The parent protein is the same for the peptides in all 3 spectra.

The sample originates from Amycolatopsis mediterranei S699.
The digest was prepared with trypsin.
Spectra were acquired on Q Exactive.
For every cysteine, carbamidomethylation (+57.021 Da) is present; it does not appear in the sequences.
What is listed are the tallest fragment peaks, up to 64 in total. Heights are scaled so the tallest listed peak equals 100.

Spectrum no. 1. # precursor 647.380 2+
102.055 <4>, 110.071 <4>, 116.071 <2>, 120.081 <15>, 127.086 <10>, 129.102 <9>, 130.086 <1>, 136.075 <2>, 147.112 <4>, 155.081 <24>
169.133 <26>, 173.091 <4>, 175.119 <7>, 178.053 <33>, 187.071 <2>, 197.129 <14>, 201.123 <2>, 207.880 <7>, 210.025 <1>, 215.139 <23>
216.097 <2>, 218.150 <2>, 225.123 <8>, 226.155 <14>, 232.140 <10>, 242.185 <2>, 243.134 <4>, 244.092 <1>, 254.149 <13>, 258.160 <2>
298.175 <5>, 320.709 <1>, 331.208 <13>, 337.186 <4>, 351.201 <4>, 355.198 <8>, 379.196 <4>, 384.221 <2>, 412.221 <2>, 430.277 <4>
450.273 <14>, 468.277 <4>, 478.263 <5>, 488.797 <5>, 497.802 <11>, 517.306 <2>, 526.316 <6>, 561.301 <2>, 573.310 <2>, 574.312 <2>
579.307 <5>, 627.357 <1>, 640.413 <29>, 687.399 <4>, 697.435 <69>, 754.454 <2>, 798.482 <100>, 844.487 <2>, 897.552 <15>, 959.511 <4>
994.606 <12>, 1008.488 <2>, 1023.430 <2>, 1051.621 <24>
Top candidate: ELGPVTGPLVVGR - 99%
Peak identities: 102.055 [a1], 127.086 [int. GP-CO], 155.081 [int. GP], 169.133 [int. PV-CO], 175.119 [y1], 197.129 [int. PV], 201.123 [int. VT], 215.139 [a2], 225.123 [b2-H2O], 232.140 [y2], 243.134 [b2], 254.149 [int. GPV], 298.175 [int. PVT], 320.709 [y6 2+], 331.208 [y3], 355.198 [int. GPVT], 379.196 [b4-H2O], 430.277 [y4], 478.263 [b5-H2O], 488.797 [y10-H2O 2+], 497.802 [y10 2+], 517.306 [y11-H2O 2+], 526.316 [y11 2+], 579.307 [b6-H2O], 640.413 [y6], 697.435 [y7], 798.482 [y8], 897.552 [y9], 994.606 [y10], 1051.621 [y11]

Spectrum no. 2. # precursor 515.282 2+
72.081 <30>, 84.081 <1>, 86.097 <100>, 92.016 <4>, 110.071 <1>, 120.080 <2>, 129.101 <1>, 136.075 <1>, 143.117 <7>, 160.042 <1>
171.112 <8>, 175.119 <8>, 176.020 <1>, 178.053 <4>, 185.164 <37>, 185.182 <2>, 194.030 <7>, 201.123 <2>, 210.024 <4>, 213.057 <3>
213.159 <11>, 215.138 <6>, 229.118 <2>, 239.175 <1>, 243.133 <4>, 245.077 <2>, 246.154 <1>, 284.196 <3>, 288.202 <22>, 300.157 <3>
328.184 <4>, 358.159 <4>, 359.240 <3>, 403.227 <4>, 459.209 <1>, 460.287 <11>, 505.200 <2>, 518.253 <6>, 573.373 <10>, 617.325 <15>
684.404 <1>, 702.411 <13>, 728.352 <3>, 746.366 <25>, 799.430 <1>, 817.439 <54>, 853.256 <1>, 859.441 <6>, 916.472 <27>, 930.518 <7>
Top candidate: IGIEVDDLR - 99%
Peak identities: 72.081 [imm. V], 86.097 [imm. L/I], 143.117 [a2], 171.112 [b2], 175.119 [y1], 201.123 [int. EV-CO], 215.138 [int. IE-CO], 229.118 [int. EV], 243.133 [int. IE], 284.196 [b3], 288.202 [y2], 300.157 [y5-H2O 2+], 403.227 [y3], 518.253 [y4], 617.325 [y5], 728.352 [y6-H2O], 746.366 [y6], 859.441 [y7], 916.472 [y8]
Another precursor seems to contribute: VLDELTLAR, charge 2, m/z 515.30; its peaks: 213.159 [b2], 246.154 [y2], 328.184 [b3], 359.240 [y3], 460.287 [y4], 573.373 [y5], 702.411 [y6], 817.439 [y7], 930.518 [y8]

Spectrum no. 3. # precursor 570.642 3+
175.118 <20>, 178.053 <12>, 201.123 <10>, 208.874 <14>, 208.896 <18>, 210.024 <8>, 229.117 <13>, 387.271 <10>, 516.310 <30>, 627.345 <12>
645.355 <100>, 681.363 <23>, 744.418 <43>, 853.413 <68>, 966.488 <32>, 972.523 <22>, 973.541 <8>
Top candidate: GDLRQPADLVEEVLR - 99%
Peak identities: 175.118 [y1], 201.123 [int. DL-CO], 229.117 [int. DL], 387.271 [y3], 516.310 [y4], 627.345 [y5-H2O], 645.355 [y5], 744.418 [y6], 853.413 [b8], 966.488 [b9], 972.523 [y8]

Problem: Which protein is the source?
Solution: Phenylalanine--tRNA ligase beta subunit (pheT, A0A9R0UB49).

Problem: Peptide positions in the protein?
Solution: IGIEVDDLR (30-38), ELGPVTGPLVVGR (39-51), GDLRQPADLVEEVLR (490-504).

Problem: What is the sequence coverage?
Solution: Together they cover 37 out of 855 residues (4%).